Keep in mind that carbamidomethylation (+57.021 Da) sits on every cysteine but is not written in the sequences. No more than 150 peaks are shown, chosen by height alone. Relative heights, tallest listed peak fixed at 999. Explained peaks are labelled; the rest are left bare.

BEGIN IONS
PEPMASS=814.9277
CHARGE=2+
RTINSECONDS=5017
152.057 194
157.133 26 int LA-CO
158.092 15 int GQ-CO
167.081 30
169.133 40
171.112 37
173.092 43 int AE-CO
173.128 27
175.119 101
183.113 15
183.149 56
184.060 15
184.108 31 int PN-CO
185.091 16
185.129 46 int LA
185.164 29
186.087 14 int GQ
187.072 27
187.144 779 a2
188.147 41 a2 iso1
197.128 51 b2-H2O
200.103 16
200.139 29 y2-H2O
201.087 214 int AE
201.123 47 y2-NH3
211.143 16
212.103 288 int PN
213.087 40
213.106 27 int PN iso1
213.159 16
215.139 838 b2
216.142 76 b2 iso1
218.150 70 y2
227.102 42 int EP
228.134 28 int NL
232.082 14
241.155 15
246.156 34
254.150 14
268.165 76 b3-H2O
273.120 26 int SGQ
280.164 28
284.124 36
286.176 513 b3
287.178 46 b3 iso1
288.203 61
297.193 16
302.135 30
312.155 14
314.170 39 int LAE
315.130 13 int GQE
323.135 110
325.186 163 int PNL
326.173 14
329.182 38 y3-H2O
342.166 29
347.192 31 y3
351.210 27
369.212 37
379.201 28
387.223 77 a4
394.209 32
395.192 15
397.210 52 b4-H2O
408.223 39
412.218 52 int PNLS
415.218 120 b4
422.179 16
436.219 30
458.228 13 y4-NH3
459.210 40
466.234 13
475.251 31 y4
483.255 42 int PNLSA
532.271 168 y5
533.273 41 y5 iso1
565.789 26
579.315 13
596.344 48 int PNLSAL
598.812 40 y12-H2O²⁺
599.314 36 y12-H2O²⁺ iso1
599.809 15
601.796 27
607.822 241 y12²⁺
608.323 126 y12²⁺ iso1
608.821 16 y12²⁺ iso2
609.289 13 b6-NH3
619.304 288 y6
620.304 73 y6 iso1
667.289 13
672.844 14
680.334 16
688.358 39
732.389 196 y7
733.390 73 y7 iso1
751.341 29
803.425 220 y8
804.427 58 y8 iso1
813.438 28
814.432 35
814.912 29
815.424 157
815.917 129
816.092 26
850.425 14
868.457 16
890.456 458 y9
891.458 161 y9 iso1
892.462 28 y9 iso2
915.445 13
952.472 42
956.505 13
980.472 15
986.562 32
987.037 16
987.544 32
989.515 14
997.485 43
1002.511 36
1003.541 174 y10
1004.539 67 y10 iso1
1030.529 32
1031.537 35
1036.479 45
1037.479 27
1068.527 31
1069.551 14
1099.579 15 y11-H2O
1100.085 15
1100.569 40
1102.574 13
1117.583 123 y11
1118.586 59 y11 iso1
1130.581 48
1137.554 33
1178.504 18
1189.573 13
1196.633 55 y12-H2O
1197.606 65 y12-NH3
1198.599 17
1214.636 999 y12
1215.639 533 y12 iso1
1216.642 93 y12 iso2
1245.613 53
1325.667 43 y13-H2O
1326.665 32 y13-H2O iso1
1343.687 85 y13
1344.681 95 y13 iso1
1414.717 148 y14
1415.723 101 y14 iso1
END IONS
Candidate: TLAEPNLSALSGQEAK
Confidence: 99%
Mods: none | Formula: C69H117N19O26 | Monoisotopic mass: 1627.8417 Da | Error: -0.5 ppm | Matched intensity: 77% | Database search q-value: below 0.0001 | Residues the ladder does not order: T1-L2, A15-K16

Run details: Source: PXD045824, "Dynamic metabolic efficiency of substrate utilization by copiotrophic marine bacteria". Organisms in this study: Alteromonas macleodii and Ruegeria pomeroyi DSS-3. The sample: strain: DSS-3; material: cells; medium: glucose + acetate. The protease here was trypsin. The mass spectrometer used for acquisition was Orbitrap Fusion.